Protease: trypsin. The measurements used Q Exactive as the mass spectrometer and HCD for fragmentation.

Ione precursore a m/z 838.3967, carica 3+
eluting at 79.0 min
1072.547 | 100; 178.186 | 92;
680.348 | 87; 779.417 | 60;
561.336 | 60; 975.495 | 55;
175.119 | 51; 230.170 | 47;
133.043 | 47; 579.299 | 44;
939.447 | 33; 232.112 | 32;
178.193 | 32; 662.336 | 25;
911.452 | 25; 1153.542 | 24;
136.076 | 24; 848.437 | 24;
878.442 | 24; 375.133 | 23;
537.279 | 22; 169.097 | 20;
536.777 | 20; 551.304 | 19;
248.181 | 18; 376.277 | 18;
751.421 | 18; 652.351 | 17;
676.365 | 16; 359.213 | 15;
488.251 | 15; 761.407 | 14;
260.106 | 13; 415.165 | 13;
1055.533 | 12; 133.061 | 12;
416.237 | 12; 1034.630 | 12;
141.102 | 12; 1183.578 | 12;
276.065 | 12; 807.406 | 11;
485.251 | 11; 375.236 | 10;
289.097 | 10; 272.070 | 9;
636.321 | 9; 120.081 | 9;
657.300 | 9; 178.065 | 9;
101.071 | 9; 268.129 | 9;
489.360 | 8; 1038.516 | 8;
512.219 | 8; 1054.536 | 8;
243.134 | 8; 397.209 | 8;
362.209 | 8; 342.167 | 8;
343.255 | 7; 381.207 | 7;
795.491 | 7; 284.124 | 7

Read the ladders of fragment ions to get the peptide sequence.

Precursor m/z 838.3967, charge 3+, neutral mass 2512.168 Da.

y series, C-terminal residue first, counted from water plus a proton (19.018):
y1 175.119: +156.101 = R
y3 375.236: +200.117 = a gap that could be L/I + S, or T + V
y5 561.336: +186.100 = a gap that could be S + V
y6 676.365: +115.029 = possibly D
y7 807.406: +131.041 = M
y8 878.442: +71.036 = A
y9 975.495: +97.053 = P
y10 1072.547: +97.052 = P
From the end of the y ladder to the whole peptide (MH+): 1440.63 = an unresolved gap

With a proton (1.007) as the starting point, the b ladder from the N-terminus reads:
b1 359.213: +358.206 = E with the terminal +229.16
b2 416.237: +57.024 = G
b3 579.299: +163.062 = Y
b4 680.348: +101.049 = T
b5 779.417: +99.069 = V
b6 939.447: +160.030 = C(+57.02)
b7 1038.516: +99.069 = V
b8 1153.542: +115.026 = D

Joining the ladders at b 1153.542 and y 1072.547: 288.09 = a gap that could be C(+57.02) + Q

Combined: [+229.1629]-EGYTVC[+57.0215]VD{288.09}PPAM{115.029}{186.100}{200.117}R. These steps give only the mass of each gap.

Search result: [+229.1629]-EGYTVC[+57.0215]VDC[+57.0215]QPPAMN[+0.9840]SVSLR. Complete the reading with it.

- C[+57.0215]Q: calculated 288.089, observed 288.09
- N[+0.9840]: calculated 115.027, observed 115.029
- SV: calculated 186.100, observed 186.100
- SL: calculated 200.116, observed 200.117
Calculated mass 2512.160 Da; observed 2512.168 Da.

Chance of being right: 0.99
Fragment matches: immonium Q at 101.071, immonium C(cam) at 133.043, immonium Y at 136.076, int PA-CO at 141.102, int PA at 169.097, y1 at 175.119, tag ion at 230.170, int VC[+57.0215]-CO at 232.112, int VC[+57.0215] at 260.106, int DC[+57.0215] at 276.065, int C[+57.0215]Q at 289.097, b1 at 359.213, int C[+57.0215]VD at 375.133, y3 at 375.236, int PAMN[+0.9840] at 415.165, b2 at 416.237, y9++ at 488.251, int PPAMN[+0.9840] at 512.219, y10++ at 536.777, y10++ isotope at 537.279, a3 at 551.304, y5 at 561.336, b3 at 579.299, a4 at 652.351, b4-H2O at 662.336, y6 at 676.365, b4 at 680.348, a5 at 751.421, b5-H2O at 761.407, b5 at 779.417, y7 at 807.406, y8 at 878.442, a6 at 911.452, b6 at 939.447, y9 at 975.495, b7 at 1038.516, y10-H2O at 1054.536, y10 at 1072.547, b8 at 1153.542, y11-NH3 at 1183.578